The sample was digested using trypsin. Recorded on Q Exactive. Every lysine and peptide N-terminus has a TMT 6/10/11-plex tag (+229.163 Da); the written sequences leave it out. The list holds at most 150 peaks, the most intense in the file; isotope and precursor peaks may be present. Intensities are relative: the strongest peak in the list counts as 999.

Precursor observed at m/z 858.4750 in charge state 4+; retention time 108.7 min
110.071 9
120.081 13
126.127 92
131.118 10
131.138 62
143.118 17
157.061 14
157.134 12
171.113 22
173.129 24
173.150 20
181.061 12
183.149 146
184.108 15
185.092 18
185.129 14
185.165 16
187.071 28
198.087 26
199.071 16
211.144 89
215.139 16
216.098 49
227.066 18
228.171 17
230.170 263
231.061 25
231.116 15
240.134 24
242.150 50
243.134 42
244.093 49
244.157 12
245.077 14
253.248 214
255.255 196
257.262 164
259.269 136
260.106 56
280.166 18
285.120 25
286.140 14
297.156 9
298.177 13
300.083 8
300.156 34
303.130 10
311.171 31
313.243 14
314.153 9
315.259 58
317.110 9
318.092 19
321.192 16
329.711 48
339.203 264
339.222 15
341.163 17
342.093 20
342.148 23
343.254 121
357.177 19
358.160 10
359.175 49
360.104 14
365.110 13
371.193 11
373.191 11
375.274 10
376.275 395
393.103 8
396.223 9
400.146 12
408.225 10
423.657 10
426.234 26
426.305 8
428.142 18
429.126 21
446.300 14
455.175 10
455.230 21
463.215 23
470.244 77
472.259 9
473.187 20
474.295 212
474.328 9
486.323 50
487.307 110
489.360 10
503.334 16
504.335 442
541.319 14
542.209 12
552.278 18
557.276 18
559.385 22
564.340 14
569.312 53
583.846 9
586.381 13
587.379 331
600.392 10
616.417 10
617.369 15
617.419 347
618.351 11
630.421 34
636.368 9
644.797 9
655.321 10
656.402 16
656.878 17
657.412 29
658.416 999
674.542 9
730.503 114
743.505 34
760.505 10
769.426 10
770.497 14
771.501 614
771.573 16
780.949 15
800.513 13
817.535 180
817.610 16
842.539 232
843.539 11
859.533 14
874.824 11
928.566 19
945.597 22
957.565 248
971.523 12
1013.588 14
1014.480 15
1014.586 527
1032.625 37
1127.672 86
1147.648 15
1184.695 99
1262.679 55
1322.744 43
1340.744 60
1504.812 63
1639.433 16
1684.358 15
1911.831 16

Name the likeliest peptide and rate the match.
IMLAIADGLGSSPIQMVLEDDSQSLLQK, 99%

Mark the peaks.
- tag reporter, 126.13
- tag reporter, 131.14
- internal-GL-CO, 143.12
- internal-LA-CO, 157.13
- internal-GL, 171.11
- internal-PI-CO, 183.15
- internal-SP, 185.09
- internal-LA, 185.13
- internal-AD, 187.07
- internal-SQ-H2O, 198.09
- internal-PI, 211.14
- internal-LE-CO, 215.14
- internal-SQ, 216.10
- internal-ED-H2O, 227.07
- tag ion, 230.17
- internal-DD, 231.06
- internal-MV, 231.12
- internal-IQ, 242.15
- internal-LE, 243.13
- internal-ADG, 244.09
- y2-NH3++, 244.16
- internal-ED, 245.08
- internal-QM, 260.11
- internal-SPI-H2O, 280.17
- internal-SQS-H2O, 285.12
- internal-DGL, 286.14
- internal-SPI, 298.18
- internal-DDS-H2O, 300.08
- internal-IAD, 300.16
- internal-SQS, 303.13
- a1, 315.26
- internal-DDS, 318.09
- internal-PIQ, 339.20
- internal-EDD-H2O, 342.09
- b1, 343.25
- internal-IADG, 357.18
- internal-LED, 358.16
- internal-QMV, 359.18
- internal-EDD, 360.10
- internal-AIAD, 371.19
- internal-IQM, 373.19
- y1, 376.28
- internal-SPIQ, 426.23
- a2, 446.30
- internal-PIQM, 470.24
- internal-IQMV, 472.26
- internal-LEDD, 473.19
- b2, 474.30
- y2-H2O, 486.32
- y2-NH3, 487.31
- y2, 504.34
- a3, 559.39
- internal-PIQMV, 569.31
- b3, 587.38
- y3-NH3, 600.39
- y3, 617.42
- a4, 630.42
- b4, 658.42
- y4, 730.50
- a5, 743.51
- b5, 771.50
- y5-NH3, 800.51
- y5, 817.54
- b6, 842.54
- b6 13C, 843.54
- y6-NH3, 928.57
- y6, 945.60
- b7, 957.57
- b8, 1014.59
- y7, 1032.63
- b9, 1127.67
- y8, 1147.65
- b10, 1184.70
- y9, 1262.68
- b12-H2O, 1340.74
- y11, 1504.81

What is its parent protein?
EF-hand domain-containing protein (KIW84_044709, A0A9D4XIE0, Pisum sativum), residues 101 to 128.

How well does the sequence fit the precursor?
We calculate m/z 858.4699, so the error is +5.9 ppm.